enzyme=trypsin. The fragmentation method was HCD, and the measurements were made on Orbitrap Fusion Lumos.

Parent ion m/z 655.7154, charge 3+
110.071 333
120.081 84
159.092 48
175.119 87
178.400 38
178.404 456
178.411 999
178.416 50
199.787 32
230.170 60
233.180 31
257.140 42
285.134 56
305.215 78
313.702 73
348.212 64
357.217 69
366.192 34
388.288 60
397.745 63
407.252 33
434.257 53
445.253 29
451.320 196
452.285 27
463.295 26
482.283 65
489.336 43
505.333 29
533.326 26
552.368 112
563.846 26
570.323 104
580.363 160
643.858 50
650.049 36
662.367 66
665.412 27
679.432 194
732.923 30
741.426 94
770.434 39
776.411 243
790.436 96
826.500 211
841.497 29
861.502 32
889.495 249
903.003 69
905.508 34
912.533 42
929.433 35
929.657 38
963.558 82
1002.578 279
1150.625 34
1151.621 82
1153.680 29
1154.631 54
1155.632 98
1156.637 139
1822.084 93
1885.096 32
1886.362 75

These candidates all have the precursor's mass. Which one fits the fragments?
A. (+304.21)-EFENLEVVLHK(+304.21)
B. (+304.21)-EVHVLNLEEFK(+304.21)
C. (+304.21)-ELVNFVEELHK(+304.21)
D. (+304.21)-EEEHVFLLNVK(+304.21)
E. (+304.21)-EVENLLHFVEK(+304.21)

Answer E: (+304.21)-EVENLLHFVEK(+304.21). The b and y ion matches total 2 for A, 3 for B, 2 for C, 2 for D and 14 for E.

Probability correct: 99%
Assigned peaks: 110.071 is H immonium, 120.081 is F immonium, 305.215 is tag ion, 434.257 is b1, 451.320 is y1, 482.283 is y5^2, 505.333 is a2, 533.326 is b2, 570.323 is b7^2, 580.363 is y2, 643.858 is b8^2, 662.367 is b3, 679.432 is y3, 776.411 is b4, 826.500 is y4, 861.502 is a5, 889.495 is b5, 963.558 is y5, 1002.578 is b6